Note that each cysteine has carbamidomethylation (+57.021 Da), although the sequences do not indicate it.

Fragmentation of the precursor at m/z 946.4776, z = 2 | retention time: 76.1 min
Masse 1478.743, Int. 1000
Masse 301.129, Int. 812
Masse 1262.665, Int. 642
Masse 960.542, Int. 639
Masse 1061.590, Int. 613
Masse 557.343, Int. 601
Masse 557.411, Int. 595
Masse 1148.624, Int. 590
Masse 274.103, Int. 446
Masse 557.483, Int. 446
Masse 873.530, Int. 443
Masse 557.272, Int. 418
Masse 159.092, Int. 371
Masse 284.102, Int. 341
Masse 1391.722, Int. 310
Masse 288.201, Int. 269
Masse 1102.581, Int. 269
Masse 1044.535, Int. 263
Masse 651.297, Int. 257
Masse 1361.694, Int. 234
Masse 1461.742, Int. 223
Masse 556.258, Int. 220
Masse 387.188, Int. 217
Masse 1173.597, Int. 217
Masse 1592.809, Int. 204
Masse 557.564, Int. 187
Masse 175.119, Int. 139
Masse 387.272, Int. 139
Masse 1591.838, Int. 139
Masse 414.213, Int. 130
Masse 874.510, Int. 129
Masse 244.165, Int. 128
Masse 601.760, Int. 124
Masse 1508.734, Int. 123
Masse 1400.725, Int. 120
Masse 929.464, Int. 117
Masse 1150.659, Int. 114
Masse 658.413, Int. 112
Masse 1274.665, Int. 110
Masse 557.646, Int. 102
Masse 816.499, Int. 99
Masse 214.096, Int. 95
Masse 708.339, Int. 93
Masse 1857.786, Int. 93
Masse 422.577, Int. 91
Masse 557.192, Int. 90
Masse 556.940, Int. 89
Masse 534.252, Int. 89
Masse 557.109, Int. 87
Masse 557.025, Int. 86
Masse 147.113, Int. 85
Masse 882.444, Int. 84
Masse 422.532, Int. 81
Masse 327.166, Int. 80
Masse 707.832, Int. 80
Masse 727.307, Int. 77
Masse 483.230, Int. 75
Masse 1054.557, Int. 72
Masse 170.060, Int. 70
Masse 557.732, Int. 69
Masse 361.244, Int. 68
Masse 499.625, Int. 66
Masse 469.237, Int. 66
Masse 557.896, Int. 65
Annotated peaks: y1 (175.119) | y2 (288.201) | y3 (387.272) | y7 (816.499) | y8 (873.530) | y9 (960.542) | y10 (1061.590) | y11 (1148.624) | y12 (1262.665) | y13 (1391.722) | y14 (1478.743) | y15 (1591.838) | b2 (301.129) | b3 (414.213) | y14-NH3 (1461.742) | b2-NH3 (284.102) | b4-H2O (483.230) | b6-NH3 (727.307) | Imm-W (159.092)
Proposed peptide: WNLSENSTSGSTQLVLR
Confidence: confident
Chemical formula: C80H130N24O29
Calculated monoisotopic mass: 1890.9436 Da
Precursor mass error: -1.5 ppm
Share of listed intensity explained: 49%
Backbone bonds with an ion: 12 of 16
Measured neutral mass: 1890.941 Da

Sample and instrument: The sample material stems from Homo sapiens. Sample conditions: strain: NB4; material: cells; medium: RPMI-1640; method: label-free nanoLC-MS/MS, Q Exactive, Top10 HCD. Frag. method: HCD.